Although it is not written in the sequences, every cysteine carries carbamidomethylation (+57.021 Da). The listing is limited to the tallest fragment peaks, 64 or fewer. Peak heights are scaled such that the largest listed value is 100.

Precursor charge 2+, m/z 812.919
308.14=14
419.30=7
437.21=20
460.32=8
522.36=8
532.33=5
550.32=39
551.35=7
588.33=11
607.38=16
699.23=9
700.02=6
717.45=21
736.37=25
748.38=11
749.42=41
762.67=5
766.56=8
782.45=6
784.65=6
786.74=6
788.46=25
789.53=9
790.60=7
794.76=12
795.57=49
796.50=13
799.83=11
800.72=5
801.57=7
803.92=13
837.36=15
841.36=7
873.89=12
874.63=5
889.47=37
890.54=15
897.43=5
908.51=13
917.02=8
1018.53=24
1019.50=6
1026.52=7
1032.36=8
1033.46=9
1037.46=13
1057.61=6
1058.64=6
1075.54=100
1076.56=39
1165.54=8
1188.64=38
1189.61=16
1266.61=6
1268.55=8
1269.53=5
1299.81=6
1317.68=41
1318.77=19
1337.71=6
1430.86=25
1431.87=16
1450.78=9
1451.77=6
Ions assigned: 460.32 [y4], 588.33 [y5], 717.45 [y6], 788.46 [y7], 889.47 [y8], 1018.53 [y9], 1075.54 [y10], 1188.64 [y11], 1317.68 [y12], 1430.86 [y13], 784.65 [y14²⁺], 308.14 [b3], 437.21 [b4], 550.32 [b5], 607.38 [b6], 736.37 [b7], 837.36 [b8], 908.51 [b9], 1037.46 [b10], 1165.54 [b11], 1266.61 [b12], 1337.71 [b13], 1450.78 [b14], 1057.61 [y10-H2O], 1058.64 [y10-NH3], 1299.81 [y12-H2O], 419.30 [b4-H2O], 532.33 [b5-H2O], 522.36 [a5], 803.92 [prec-H2O²⁺], 551.35 [b5 13C], 789.53 [y7 13C], 890.54 [y8 13C], 1076.56 [y10 13C], 1189.61 [y11 13C], 1318.77 [y12 13C], 1431.87 [y13 13C], 1451.77 [b14 13C]
Rank 1: GHIELGETAEQTAIR, probability 99%
Formula: C68H113N21O25
Protein match: Putative mutator protein MutT4 (mutT4, P9WIX7)
Species: Mycobacterium tuberculosis
Measured neutral mass: 1623.823 Da

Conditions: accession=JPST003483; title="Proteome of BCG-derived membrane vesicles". Source species: Mycobacterium tuberculosis variant bovis BCG. Conditions of this sample: strain: BCG; material: membrane vesicles; extract: SDS-PAGE in-gel tryptic digest. The digesting enzyme was trypsin. The experiment used LTQ Orbitrap Velos Pro as its mass spectrometer. Low-resolution MS/MS; allow 0.5 m/z on fragment masses.